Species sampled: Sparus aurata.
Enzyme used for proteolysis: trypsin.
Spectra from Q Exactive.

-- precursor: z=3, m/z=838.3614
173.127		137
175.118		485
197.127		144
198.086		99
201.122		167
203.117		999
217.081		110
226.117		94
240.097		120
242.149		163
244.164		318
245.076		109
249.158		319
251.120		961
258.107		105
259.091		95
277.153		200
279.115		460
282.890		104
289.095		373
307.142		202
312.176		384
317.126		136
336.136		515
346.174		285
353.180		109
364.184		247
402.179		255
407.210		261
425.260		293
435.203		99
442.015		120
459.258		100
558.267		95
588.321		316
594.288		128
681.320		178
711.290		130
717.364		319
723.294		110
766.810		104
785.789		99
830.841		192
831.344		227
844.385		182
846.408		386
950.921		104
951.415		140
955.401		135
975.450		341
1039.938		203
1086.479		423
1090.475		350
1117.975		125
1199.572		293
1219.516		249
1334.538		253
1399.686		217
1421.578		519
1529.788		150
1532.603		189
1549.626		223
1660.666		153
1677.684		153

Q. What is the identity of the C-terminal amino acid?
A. Arginine (R)

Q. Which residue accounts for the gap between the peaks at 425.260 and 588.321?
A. The observed gap, 163.061, agrees with the residue mass of tyrosine (Y), 163.063.

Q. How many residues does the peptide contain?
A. The peptide is 20 residues long.

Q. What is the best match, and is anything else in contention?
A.
1. FMGVC(cam)QLQQSDEDEEEYLHR, probability 99%

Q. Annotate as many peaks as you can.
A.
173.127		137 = ?
175.118		485 = y1
197.127		144 = ?
198.086		99 = ?
201.122		167 = ?
203.117		999 = ?
217.081		110 = int DE-CO
226.117		94 = ?
240.097		120 = ?
242.149		163 = int QL
244.164		318 = ?
245.076		109 = int DE
249.158		319 = int YL-CO
251.120		961 = a2
258.107		105 = ?
259.091		95 = int EE
277.153		200 = int YL
279.115		460 = b2
282.890		104 = ?
289.095		373 = int C(cam)Q
307.142		202 = ?
312.176		384 = y2
317.126		136 = int GVC(cam)
336.136		515 = b3
346.174		285 = ?
353.180		109 = ?
364.184		247 = ?
402.179		255 = int C(cam)QL
407.210		261 = a4
425.260		293 = y3
435.203		99 = b4
442.015		120 = ?
459.258		100 = ?
558.267		95 = ?
588.321		316 = y4
594.288		128 = ?
681.320		178 = ?
711.290		130 = y11++
717.364		319 = y5
723.294		110 = b6
766.810		104 = y12-NH3++
785.789		99 = ?
830.841		192 = y13-NH3++
831.344		227 = y13-NH3++ 13C
844.385		182 = ?
846.408		386 = y6
950.921		104 = y15-H2O++
951.415		140 = y15-NH3++
955.401		135 = ?
975.450		341 = y7
1039.938		203 = y16++
1086.479		423 = ?
1090.475		350 = y8
1117.975		125 = y18++
1199.572		293 = ?
1219.516		249 = y9
1334.538		253 = y10
1399.686		217 = ?
1421.578		519 = y11
1529.788		150 = ?
1532.603		189 = y12-NH3
1549.626		223 = y12
1660.666		153 = y13-NH3
1677.684		153 = y13

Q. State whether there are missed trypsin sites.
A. No missed cleavages.

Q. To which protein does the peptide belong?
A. DNA polymerase (POLB, A0A671YLY0), residues 235 to 254.

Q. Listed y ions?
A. y1, y2, y3, y4, y5, y6, y7, y8, y9, y10, y11, y12, y13, y16 and y18.

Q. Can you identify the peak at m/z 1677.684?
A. m/z 1677.684 = y13; the last 13 residues (QQSDEDEEEYLHR), charge 1+.